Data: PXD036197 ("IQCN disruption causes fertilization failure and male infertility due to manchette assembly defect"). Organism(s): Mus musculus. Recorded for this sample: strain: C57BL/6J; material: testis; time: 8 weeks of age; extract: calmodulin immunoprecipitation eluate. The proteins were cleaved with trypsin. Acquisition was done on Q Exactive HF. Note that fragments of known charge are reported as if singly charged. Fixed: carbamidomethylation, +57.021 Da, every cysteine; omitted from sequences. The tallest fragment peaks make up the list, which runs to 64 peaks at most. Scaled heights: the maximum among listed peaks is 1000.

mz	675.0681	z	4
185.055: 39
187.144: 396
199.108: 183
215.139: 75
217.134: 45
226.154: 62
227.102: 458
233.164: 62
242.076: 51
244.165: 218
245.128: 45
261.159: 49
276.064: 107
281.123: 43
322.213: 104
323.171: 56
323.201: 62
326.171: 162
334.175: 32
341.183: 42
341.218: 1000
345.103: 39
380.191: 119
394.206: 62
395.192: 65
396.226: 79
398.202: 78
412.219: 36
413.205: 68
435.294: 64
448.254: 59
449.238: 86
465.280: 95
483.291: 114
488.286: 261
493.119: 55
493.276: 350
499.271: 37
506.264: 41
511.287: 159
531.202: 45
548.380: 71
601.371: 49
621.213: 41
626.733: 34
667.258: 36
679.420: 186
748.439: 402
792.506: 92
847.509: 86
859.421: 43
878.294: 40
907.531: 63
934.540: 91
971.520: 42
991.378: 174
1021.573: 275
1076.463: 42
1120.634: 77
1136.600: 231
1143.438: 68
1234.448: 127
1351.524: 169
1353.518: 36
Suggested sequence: DCGCKPCICTVPEVSSVFIFPPK
Match confidence: 99%
PTMs: only the fixed ones; Precursor mass error: -1.4 ppm; Share of listed intensity explained: 61%; Backbone bonds with an ion: 16 of 22; Neutral mass: 2696.243 Da
Peak identities:
mz,ion
199.108,int(PE-CO)
217.134,int(FP-CO)
226.154,y2-H2O
227.102,int(PE)
233.164,int(FI-CO)
244.165,y2
245.128,int(FP)
261.159,int(FI)
276.064,b2
326.171,int(VPE)
334.175,int(SVF)
341.218,y3
413.205,int(PEVS)
488.286,y4
493.119,b4
499.271,int(KPCI)
511.287,y9^2+
531.202,int(PCIC)
601.371,y5
621.213,b5
626.733,b10^2+
667.258,b11-H2O^2+
748.439,y6
847.509,y7
878.294,b7
934.540,y8
991.378,b8
1021.573,y9
1120.634,y10
1234.448,b10-H2O
1351.524,b11